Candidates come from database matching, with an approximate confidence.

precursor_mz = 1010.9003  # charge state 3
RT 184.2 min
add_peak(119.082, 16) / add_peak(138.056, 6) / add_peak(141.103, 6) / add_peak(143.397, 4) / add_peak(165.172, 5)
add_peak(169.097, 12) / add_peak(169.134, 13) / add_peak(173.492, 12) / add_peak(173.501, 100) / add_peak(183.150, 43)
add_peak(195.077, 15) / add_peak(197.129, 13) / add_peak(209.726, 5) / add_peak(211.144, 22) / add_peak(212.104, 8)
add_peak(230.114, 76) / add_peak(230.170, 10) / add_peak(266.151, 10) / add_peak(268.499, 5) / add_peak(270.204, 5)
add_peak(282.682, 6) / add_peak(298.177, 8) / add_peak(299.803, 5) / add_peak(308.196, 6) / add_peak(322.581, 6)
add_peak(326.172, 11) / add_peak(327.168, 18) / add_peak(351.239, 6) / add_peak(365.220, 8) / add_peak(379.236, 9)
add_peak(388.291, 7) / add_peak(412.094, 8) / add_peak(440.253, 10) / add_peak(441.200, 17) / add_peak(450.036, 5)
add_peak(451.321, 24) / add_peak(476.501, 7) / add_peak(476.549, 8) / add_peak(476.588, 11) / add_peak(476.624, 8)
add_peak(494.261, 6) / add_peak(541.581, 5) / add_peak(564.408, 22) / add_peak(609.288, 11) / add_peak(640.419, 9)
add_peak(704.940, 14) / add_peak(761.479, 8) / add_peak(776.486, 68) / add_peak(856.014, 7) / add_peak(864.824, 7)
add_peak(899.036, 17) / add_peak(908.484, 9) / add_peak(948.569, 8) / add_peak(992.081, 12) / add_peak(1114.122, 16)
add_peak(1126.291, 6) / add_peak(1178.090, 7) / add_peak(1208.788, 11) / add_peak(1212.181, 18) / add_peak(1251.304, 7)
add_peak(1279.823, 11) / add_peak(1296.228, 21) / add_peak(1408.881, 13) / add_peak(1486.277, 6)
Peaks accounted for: internal PA-CO 141.103, internal PA 169.097, internal PV-CO 169.134, internal PI-CO 183.150, internal PV 197.129, internal PI 211.144, b2-H2O 212.104, b2 230.114, internal PAP 266.151, internal PIP 308.196, internal PVE 326.172, b3 327.168, internal PAPV 365.220, internal PIPA 379.236, b4 440.253, internal PVED 441.200, y1 451.321, internal PAPVE 494.261, y2 564.408, internal PAPVED 609.288, y6^2 640.419, y7^2 704.940, y8^2 761.479, y4 776.486, y11^2 899.036, y12^2 948.569, y13^2 992.081, y15^2 1114.122, y5 1208.788, y17^2 1212.181, y6 1279.823, y19^2 1296.228, y7 1408.881
First choice: TQPIPAPVEDSVSSTIEAK(tmtpro)PDLK(tmtpro), very strong
PTMs: a TMTpro tag on K19 and a TMTpro tag on K23
Elemental formula: C122[13C]14H226N28[15N]4O44
Calculated mass: 3029.6782 Da
Backbone bonds with an ion: 15 of 22
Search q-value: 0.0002

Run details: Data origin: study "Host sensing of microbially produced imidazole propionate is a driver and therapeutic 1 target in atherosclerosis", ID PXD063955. The sample derives from Mus musculus. Proteins were cut into peptides with trypsin. Instrument: Orbitrap Fusion, HCD.